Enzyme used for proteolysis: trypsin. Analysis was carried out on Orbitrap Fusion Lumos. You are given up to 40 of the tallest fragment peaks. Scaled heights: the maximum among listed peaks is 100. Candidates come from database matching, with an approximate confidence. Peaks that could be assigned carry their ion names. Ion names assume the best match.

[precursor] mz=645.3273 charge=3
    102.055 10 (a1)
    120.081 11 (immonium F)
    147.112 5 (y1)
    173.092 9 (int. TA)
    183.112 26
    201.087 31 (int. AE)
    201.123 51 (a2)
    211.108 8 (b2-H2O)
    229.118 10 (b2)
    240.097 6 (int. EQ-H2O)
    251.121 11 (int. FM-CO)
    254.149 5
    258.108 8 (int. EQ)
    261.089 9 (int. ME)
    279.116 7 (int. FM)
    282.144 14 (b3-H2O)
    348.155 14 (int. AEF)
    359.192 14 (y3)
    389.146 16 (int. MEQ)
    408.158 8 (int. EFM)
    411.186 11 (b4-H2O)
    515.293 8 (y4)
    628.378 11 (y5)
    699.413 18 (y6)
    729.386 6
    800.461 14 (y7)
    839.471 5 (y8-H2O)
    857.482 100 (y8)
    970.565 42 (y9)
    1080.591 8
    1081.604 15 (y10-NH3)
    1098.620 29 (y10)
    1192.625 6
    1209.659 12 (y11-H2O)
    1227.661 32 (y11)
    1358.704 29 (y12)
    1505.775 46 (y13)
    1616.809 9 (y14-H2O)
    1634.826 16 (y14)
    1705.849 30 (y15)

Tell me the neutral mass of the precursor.
1932.960 Da = 3 × (m/z − 1.00728).

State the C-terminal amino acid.
K, that is, lysine.

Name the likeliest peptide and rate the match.
EVAEFMEQLGTALRPDK (firm, 99%)

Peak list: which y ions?
y1, y3, y4, y5, y6, y7, y8, y9, y10, y11, y12, y13, y14 and y15.

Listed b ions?
b2.

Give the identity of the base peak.
Ion y8 is the peak at m/z 857.482: the last 8 residues (GTALRPDK), charge 1+.